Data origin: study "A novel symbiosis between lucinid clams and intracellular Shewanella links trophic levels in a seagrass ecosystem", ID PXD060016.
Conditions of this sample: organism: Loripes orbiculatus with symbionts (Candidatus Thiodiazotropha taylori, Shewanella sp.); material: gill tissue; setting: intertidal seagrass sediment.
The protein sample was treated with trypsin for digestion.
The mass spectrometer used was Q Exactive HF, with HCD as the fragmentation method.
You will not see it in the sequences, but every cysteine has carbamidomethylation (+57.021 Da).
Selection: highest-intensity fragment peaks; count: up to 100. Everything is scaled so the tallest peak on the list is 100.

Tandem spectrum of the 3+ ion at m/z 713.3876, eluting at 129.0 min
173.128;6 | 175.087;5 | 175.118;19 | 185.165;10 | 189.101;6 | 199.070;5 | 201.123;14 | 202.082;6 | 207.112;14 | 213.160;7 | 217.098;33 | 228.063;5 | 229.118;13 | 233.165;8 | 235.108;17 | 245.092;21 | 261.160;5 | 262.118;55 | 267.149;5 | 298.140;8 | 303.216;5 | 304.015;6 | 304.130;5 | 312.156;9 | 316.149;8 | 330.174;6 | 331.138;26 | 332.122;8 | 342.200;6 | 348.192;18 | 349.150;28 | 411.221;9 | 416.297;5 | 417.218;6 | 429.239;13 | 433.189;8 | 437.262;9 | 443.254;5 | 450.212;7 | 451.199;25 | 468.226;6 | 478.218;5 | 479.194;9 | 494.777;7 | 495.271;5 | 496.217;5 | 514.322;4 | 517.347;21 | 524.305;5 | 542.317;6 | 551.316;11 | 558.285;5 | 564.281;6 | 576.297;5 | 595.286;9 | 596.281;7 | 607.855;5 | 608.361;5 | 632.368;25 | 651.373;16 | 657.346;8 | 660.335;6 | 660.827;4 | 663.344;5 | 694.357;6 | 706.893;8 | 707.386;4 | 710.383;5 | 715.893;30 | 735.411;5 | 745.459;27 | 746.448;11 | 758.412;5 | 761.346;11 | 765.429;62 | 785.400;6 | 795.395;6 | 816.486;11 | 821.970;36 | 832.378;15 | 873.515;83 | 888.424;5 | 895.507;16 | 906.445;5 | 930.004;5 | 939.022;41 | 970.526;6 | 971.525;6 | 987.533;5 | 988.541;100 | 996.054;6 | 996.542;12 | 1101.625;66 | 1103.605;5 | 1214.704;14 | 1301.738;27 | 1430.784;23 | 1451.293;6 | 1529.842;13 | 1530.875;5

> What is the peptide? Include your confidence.
FNSFIVESLLDGAIDTLKR
Confidence in the match: 0.99
Could also be: -

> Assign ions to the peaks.
  175.12 y1
  303.22 y2
  416.30 y3
  517.35 y4
  632.37 y5
  745.46 y6
  816.49 y7
  873.52 y8
  437.26 y8++
  988.54 y9
  494.78 y9++
  1101.63 y10
  551.32 y10++
  1214.70 y11
  607.86 y11++
  1301.74 y12
  651.37 y12++
  1430.78 y13
  715.89 y13++
  1529.84 y14
  765.43 y14++
  821.97 y15++
  895.51 y16++
  939.02 y17++
  996.05 y18++
  262.12 b2
  349.15 b3
  496.22 b4
  970.53 y9-H2O
  971.53 y9-NH3
  542.32 y10-H2O++
  706.89 y13-H2O++
  987.53 y18-NH3++
  245.09 b2-NH3
  331.14 b3-H2O
  332.12 b3-NH3
  479.19 b4-NH3
  468.23 a4
  707.39 p-H2O+++
  173.13 int. SL-CO
  185.17 int. IV-CO
  201.12 int. SL
  202.08 int. NS
  207.11 int. SF-CO
  213.16 int. IV
  217.10 int. SF-H2O
  229.12 int. VE
  233.17 int. FI-CO
  235.11 int. SF
  261.16 int. FI
  298.14 int. VES-H2O
  316.15 int. VES
  342.20 int. IVE
  348.19 int. SFI
  608.36 y11++ iso1